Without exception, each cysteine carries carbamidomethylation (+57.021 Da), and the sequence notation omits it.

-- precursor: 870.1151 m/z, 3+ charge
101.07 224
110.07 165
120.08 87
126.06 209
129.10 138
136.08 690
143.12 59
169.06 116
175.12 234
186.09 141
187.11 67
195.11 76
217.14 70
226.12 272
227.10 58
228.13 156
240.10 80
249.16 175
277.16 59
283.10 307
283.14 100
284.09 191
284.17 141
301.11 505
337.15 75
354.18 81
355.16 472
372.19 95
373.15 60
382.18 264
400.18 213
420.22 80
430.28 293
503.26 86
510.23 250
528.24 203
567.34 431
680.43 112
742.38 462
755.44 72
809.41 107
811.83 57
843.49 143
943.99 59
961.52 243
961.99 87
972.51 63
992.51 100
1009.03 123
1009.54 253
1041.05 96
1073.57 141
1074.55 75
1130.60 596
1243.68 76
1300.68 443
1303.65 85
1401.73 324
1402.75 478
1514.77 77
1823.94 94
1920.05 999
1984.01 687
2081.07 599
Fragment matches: y1 = 175.12 | y4 = 430.28 | y5 = 567.34 | y5^2 = 284.17 | y6 = 680.43 | y7 = 843.49 | y8 = 972.51 | y9 = 1073.57 | y10 = 1130.60 | y11 = 1243.68 | y13 = 1401.73 | y17^2 = 943.99 | y18 = 1984.01 | y18^2 = 992.51 | y19 = 2081.07 | y19^2 = 1041.05 | b2 = 186.09 | b3 = 301.11 | b4 = 400.18 | b5 = 528.24 | b2-17 = 169.06 | b3-18 = 283.10 | b3-17 = 284.09 | b4-18 = 382.18 | b5-18 = 510.23 | a1 = 101.07 | PP internal = 195.11 | QP internal = 226.12 | VQ internal = 228.13 | YI-28 internal = 249.16 | YI internal = 277.16 | PQM(+15.99) internal = 373.15 | QPPP internal = 420.22 | H immonium = 110.07 | Y immonium = 136.08
Candidate: QGDVQPPPQM(+15.99)ITGIGTEYIHGVVR [99%]
Mods: oxidation on M10 | Chemical formula: C114H182N32O36S | Precursor mass error: +4.6 ppm | Bond coverage: 16 of 23 | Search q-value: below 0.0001 | Source protein: Chemotaxis protein CheW (cheW, A0A0B7GQA5) | Protein positions: 108-131 | Neutral mass: 2607.323 Da

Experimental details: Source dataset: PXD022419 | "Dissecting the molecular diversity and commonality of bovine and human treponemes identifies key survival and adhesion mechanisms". Sample conditions: material: cell pellet. The peptides result from digestion with trypsin. MS used: Q Exactive.